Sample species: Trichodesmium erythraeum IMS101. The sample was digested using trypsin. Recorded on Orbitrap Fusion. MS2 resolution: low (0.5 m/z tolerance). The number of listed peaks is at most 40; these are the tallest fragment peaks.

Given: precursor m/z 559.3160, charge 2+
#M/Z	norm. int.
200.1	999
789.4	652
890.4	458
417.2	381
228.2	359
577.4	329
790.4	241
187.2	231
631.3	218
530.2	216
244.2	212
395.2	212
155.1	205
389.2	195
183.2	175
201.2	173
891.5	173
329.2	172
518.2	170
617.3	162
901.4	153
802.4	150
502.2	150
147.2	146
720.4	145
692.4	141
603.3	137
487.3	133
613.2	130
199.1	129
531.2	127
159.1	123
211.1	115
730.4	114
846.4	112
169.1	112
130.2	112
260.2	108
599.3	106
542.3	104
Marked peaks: 147.2 (y1), 200.1 (a2), 211.1 (b2-NH3), 228.2 (b2), 260.2 (y2), 329.2 (b3), 395.2 (y7++), 577.4 (y5), 692.4 (y6), 789.4 (y7), 790.4 (y7 13C), 890.4 (y8), 891.5 (y8 13C)
Leading candidate: NITPDGFIIK - 99%
Error: -0.4 ppm
Explained intensity: 48%
Cleavages seen: 6 of 9
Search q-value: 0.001
Protein: Flavin-dependent dehydrogenase (Tery_1762, Q114Q2)
Stretches of unproven order: N1-I2, G6-I8